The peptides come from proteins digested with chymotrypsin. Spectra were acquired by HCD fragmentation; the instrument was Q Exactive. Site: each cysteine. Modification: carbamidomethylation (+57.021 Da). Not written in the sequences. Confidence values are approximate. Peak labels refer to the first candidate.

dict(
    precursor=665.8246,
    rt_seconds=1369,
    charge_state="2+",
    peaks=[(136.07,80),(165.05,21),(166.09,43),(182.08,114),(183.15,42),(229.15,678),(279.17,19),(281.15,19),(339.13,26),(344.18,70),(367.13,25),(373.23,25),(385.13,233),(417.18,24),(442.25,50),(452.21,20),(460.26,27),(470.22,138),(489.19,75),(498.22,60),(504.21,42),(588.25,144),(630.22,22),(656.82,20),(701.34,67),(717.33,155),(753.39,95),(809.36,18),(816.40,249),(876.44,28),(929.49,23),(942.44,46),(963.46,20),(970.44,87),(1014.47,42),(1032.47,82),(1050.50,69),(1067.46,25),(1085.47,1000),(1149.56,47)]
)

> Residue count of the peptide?
The peptide has 12 residues.

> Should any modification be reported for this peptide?
No, none to report.

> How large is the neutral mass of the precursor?
By the relation M = (m/z − 1.00728) × 2, M is 1329.635 Da.

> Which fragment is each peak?
229.15 is y2, 344.18 is y3, 504.21 is y4, 717.33 is y6, 816.40 is y7, 929.49 is y8, 385.13 is b4-17, 498.22 is b5-17, 753.39 is b7-17, 970.44 is b9-17, 1085.47 is b10-17, 656.82 is precursor-18^2+, 489.19 is int RGCD

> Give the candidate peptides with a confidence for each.
QGTDIVRGCDPL - 0.99